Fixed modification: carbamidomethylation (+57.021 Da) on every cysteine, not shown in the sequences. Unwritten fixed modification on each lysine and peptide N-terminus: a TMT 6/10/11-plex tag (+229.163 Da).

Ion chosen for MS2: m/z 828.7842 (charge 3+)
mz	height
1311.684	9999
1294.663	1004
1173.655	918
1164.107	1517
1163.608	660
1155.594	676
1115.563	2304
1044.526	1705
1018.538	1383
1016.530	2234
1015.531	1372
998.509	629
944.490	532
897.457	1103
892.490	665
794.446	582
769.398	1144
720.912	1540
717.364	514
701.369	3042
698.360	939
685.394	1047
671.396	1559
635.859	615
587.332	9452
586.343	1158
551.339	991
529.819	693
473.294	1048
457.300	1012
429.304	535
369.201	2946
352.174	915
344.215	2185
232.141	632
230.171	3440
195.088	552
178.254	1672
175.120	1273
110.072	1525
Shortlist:
1. NLEDKDPVAFQASLEHGR, probability 99%
PTMs: only the fixed ones | Theoretical neutral mass: 2483.3174 Da | Mass error: +5.4 ppm | Backbone bonds with an ion: 15 of 17 | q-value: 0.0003 | Observed mass: 2483.331 Da
Assignments: 175.120 -> y1, 232.141 -> y2, 369.201 -> y3, 698.360 -> y6, 769.398 -> y7, 897.457 -> y8, 1044.526 -> y9, 1115.563 -> y10, 1311.684 -> y12, 892.490 -> y14^2+, 344.215 -> b1, 457.300 -> b2, 586.343 -> b3, 701.369 -> b4, 529.819 -> b5^2+, 1173.655 -> b6, 587.332 -> b6^2+, 635.859 -> b7^2+, 685.394 -> b8^2+, 720.912 -> b9^2+, 794.446 -> b10^2+, 352.174 -> y3-NH3, 1294.663 -> y12-NH3, 429.304 -> a2, 195.088 -> internal HG, 473.294 -> internal DK, 717.364 -> internal EDKD, 110.072 -> immonium H, 230.171 -> whole tag

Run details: The sample under study is from Desulfitobacterium hafniense DCB-2. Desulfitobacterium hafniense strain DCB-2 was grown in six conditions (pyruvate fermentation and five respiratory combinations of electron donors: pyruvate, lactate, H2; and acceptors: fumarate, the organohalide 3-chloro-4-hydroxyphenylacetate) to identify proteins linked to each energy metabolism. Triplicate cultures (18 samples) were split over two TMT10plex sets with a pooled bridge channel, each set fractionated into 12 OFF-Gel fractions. Experimental condition: strain: DCB-2; material: cells; extract: OFF-Gel peptide fraction; fraction: 03. The protease used was trypsin. The spectra come from Orbitrap Fusion Lumos, and fragmentation was by HCD.